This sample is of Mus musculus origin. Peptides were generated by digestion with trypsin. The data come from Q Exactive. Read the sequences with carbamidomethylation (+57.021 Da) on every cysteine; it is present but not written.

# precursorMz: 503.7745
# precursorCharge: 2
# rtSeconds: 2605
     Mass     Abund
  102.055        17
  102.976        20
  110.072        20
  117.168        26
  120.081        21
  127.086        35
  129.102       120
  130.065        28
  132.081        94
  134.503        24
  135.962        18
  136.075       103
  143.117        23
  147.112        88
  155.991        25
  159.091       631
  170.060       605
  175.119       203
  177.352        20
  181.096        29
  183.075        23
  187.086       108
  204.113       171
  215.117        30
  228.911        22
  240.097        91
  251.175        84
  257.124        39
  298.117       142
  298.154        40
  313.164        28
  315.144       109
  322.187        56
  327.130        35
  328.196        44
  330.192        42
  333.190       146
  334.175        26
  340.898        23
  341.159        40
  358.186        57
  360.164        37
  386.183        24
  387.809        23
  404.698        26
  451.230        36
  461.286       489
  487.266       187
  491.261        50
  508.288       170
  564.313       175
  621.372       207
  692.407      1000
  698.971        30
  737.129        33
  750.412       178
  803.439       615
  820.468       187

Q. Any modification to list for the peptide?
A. Yes. The peptide carries the following: acetylation on K6.

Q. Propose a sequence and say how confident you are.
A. WQAIYK[Acetyl]R
Reliability: 0.99

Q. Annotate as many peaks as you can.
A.
y1 175.119
y3 508.288
y4 621.372
y5 692.407
y6 820.468
b2 315.144
b3 386.183
y2-NH3 328.196
y3-NH3 491.261
y6-NH3 803.439
b2-NH3 298.117
a3 358.186
internal-YK[Acetyl] 334.175
imm. Y 136.075
imm. K(ac) 143.117
imm. W 159.091

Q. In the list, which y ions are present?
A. y1, y3, y4, y5 and y6.

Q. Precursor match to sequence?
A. That is an error of -5.1 ppm, since the calculated m/z is 503.7771.

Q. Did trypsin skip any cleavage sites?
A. No missed sites.